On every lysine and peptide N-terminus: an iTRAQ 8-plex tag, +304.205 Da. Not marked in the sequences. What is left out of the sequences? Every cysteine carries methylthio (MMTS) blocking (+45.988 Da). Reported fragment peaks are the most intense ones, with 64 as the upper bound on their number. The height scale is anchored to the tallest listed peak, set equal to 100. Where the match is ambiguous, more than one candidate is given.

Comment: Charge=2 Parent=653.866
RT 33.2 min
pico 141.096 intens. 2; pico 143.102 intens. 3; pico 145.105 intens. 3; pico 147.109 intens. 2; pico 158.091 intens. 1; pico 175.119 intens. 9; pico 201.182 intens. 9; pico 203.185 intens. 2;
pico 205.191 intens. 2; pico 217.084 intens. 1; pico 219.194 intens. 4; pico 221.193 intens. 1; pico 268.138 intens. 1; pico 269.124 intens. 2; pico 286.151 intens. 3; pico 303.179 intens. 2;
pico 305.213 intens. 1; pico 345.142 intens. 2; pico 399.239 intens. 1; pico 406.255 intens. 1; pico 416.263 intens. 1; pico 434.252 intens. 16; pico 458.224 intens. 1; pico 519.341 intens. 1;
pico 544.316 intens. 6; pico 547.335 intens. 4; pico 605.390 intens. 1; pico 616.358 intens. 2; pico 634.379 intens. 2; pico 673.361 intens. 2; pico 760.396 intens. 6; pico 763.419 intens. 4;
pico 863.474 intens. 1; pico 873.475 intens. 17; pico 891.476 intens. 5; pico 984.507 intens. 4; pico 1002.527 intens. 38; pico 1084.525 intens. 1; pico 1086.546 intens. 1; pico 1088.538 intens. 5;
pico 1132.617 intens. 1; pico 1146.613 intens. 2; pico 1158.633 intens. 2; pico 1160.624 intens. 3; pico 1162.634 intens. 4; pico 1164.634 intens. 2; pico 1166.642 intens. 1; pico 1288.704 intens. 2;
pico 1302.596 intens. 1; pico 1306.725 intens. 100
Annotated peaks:
158.091	y(1)-NH3
175.119	y(1)
286.151	y(2)-NH3
303.179	y(2)
305.213	tag ion
345.142	internal SEQ
399.239	y(3)-NH3
406.255	a(1)
416.263	y(3)
434.252	b(1)
458.224	internal LSEQ
519.341	a(2)
544.316	y(4)
547.335	b(2)
616.358	b(3)-H2O
634.379	b(3)
673.361	y(5)
760.396	y(6)
763.419	b(4)
863.474	a(5)
873.475	y(7)
891.476	b(5)
1132.617	b(7)
1306.725	precursor
Candidate peptides: {"ELSEQIQR": 0.99}
Modifications: only the fixed ones
Explained intensity: 66%
Bonds covered: 7 of 7
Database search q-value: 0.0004
Taxon: Homo sapiens
Residues whose order the peaks leave open: none

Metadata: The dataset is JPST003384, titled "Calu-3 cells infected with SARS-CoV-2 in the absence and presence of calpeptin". The sample analysed here came from Homo sapiens. Sample conditions: strain: Calu-3; material: cells. The peptides come from proteins digested with trypsin. The mass spectrometer used for acquisition was TripleTOF 5600.